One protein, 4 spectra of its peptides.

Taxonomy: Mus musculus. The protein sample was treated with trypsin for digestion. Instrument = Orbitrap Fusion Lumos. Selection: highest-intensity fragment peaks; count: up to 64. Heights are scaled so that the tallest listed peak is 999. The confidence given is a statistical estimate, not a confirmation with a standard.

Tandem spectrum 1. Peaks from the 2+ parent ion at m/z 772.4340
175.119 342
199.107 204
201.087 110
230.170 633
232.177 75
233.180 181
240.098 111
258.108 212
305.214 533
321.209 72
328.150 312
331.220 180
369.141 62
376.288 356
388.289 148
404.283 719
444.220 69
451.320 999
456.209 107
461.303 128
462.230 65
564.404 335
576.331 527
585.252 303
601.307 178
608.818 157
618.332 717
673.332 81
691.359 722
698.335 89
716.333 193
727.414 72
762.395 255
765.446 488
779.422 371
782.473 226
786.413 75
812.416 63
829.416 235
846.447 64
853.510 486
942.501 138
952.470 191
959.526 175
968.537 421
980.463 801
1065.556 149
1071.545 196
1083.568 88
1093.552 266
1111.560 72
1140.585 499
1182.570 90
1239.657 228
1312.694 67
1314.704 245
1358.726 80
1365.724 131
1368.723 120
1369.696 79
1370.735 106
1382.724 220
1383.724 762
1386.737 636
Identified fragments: y1 at 451.320, y2 at 564.404, y3 at 782.473, y4 at 853.510, y5 at 968.537, y6 at 1083.568, y7 at 1140.585, b1 at 404.283, b2 at 461.303, b3 at 576.331, b4 at 691.359, b5 at 762.395, b6 at 980.463, b7 at 1093.552, y3-NH3 at 765.446, y6-H2O at 1065.556, a1 at 376.288, a6 at 952.470, whole tag at 305.214
Peptide call: [+304.2071]-VGDDAW[+31.9898]IK[+304.2071] - fairly high

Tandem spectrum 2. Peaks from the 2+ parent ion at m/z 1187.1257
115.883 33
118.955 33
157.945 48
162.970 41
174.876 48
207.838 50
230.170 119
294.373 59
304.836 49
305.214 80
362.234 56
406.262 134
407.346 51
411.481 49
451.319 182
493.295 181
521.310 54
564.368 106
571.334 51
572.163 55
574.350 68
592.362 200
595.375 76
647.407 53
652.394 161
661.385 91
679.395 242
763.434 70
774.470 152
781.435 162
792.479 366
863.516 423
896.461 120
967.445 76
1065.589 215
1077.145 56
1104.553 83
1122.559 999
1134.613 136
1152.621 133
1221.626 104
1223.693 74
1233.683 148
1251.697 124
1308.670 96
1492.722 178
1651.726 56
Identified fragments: y1 at 451.319, y3 at 595.375, y4 at 652.394, y5 at 781.435, y6 at 896.461, y8 at 1122.559, y9 at 1221.626, y10 at 1308.670, b1 at 406.262, b2 at 493.295, b3 at 592.362, b4 at 679.395, b5 at 792.479, b6 at 863.516, b7 at 1065.589, b8 at 1152.621, b9 at 1251.697, y5-H2O at 763.434, y8-H2O at 1104.553, y11-H2O at 1492.722, b3-H2O at 574.350, b4-H2O at 661.385, b5-H2O at 774.470, b8-H2O at 1134.613, b9-H2O at 1233.683, a3 at 564.368, a9 at 1223.693, whole tag at 305.214
Peptide call: [+304.2071]-TSVSLAW[+15.9949]SVPEDEGGSK[+304.2071] - fairly high

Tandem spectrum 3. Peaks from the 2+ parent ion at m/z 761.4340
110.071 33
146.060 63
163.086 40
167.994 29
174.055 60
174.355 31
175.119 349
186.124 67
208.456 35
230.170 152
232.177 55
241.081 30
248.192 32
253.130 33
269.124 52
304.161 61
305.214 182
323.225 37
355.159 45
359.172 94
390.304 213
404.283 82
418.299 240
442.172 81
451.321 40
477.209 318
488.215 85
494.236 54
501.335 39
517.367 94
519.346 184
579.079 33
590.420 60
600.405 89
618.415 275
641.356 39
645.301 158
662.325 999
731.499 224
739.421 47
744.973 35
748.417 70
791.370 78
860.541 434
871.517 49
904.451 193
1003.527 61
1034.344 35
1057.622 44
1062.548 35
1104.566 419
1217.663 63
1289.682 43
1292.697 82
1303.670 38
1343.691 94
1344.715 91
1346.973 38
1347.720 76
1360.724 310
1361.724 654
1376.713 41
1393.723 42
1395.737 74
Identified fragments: y1 at 175.119, y2 at 304.161, y3 at 494.236, y5 at 662.325, y6 at 791.370, y7 at 904.451, y8 at 1003.527, y9 at 1104.566, b1 at 418.299, b2 at 519.346, b3 at 618.415, b4 at 731.499, b5 at 860.541, y3-NH3 at 477.209, y5-NH3 at 645.301, b2-H2O at 501.335, b3-H2O at 600.405, a1 at 390.304, a3 at 590.420, int. PAW[+3.9949] at 359.172, int. EPAW[+3.9949] at 488.215, whole tag at 305.214
Peptide call: [+304.2071]-LTVIEPAW[+3.9949]ER - fairly high

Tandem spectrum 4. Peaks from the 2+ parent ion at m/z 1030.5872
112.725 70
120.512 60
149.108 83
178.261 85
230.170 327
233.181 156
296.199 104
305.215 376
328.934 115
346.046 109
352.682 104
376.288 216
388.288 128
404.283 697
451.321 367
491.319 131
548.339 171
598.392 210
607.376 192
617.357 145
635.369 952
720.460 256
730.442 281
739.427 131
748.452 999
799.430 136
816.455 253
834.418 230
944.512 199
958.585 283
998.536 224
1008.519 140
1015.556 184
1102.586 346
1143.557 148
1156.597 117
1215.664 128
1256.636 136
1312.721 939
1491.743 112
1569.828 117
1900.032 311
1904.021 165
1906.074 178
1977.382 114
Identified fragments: y1 at 451.321, y2 at 598.392, y3 at 816.455, y4 at 944.512, y5 at 1015.556, y6 at 1102.586, y7 at 1215.664, y8 at 1312.721, b1 at 404.283, b2 at 491.319, b3 at 548.339, b4 at 635.369, b5 at 748.452, b7 at 958.585, y3-NH3 at 799.430, y5-NH3 at 998.536, b4-H2O at 617.357, b5-H2O at 730.442, a1 at 376.288, a4 at 607.376, a5 at 720.460, whole tag at 305.215
Peptide call: [+304.2071]-VSGSLPISAQW[+31.9898]FK[+304.2071] - fairly high

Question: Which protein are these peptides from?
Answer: Titin (Ttn, A2ASS6).